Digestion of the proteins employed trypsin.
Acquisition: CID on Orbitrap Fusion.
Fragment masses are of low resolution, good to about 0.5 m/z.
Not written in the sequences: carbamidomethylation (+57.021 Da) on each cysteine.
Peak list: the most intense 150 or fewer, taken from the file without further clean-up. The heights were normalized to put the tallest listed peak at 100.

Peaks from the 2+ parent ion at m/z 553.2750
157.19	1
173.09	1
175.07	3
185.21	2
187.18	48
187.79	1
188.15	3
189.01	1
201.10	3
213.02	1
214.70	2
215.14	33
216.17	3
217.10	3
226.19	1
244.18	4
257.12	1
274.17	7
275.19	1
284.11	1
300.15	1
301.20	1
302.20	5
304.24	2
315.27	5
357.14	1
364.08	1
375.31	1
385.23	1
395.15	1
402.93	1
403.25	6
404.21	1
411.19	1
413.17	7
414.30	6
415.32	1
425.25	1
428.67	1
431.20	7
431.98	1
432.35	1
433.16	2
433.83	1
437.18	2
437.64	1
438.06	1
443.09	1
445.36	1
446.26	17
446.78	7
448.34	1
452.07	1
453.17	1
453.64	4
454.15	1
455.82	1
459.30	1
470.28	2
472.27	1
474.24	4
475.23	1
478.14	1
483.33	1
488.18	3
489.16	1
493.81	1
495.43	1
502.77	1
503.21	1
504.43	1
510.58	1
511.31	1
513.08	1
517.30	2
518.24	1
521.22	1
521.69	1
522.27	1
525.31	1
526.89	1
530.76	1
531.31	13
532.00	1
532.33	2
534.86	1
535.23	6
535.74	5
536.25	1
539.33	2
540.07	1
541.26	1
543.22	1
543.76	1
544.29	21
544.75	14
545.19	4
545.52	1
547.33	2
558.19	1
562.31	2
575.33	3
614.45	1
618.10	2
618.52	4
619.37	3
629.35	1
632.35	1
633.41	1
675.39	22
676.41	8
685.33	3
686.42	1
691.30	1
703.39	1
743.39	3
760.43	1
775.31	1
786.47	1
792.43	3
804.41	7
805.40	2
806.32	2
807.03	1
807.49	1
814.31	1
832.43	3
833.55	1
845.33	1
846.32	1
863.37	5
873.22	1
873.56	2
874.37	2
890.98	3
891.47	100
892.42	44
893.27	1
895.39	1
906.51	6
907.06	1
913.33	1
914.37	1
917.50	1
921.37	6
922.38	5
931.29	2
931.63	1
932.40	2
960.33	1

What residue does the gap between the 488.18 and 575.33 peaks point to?
The two peaks differ by 87.15; this matches serine (S), residue mass 87.03.

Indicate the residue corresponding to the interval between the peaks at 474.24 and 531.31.
The residue matching the gap of 57.07 is glycine (G), residue mass 57.02.

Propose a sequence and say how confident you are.
TISEGSGAEVR (firm)

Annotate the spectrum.
175.07 -> y1, 187.18 -> a2, 215.14 -> b2, 302.20 -> b3, 413.17 -> b4-H2O, 431.20 -> b4, 446.26 -> y9++, 470.28 -> b5-H2O, 474.24 -> y4, 475.23 -> y4 iso1, 488.18 -> b5, 489.16 -> b5 iso1, 531.31 -> y5, 544.29 -> parent-H2O++, 575.33 -> b6, 675.39 -> y7, 676.41 -> y7 iso1, 685.33 -> b8-H2O, 686.42 -> b8-H2O iso1, 832.43 -> b9, 833.55 -> b9 iso1, 891.47 -> y9, 892.42 -> y9 iso1

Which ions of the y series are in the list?
y1, y4, y5, y7 and y9.

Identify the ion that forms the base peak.
m/z 891.47, ion y9, the last 9 residues (SEGSGAEVR), charge 1+.

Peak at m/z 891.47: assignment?
The signal at m/z 891.47 corresponds to y9, namely the last 9 residues (SEGSGAEVR), charge 1+.